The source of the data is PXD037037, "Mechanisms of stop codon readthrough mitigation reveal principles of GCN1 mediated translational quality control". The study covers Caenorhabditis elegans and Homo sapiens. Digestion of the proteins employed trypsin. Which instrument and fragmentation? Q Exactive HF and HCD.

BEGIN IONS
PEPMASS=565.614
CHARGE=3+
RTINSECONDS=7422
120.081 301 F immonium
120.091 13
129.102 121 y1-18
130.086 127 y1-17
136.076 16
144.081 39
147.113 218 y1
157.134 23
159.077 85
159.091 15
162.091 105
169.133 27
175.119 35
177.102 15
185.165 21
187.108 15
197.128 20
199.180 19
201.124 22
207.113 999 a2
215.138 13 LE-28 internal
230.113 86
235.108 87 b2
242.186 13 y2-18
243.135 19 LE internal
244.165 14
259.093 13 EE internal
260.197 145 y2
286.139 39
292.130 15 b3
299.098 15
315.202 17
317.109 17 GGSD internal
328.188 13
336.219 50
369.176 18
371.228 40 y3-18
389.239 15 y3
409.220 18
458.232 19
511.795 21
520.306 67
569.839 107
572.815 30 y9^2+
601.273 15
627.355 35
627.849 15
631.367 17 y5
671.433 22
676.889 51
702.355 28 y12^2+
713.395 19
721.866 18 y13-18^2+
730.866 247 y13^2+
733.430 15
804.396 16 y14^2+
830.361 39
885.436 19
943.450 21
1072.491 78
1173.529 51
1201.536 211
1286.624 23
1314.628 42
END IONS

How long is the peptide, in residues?
Number of residues: 15.

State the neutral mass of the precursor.
The calculation (m/z − 1.00728) × 3 returns 1693.820 Da.

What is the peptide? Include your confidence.
SFGGSDLERDLEEIK (confident, 99%)

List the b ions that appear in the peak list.
b2 and b3.

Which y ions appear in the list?
y1, y2, y3, y5, y9, y12, y13 and y14.

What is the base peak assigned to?
The ion a2 accounts for m/z 207.113: the first 2 residues (SF), charge 1+, minus CO.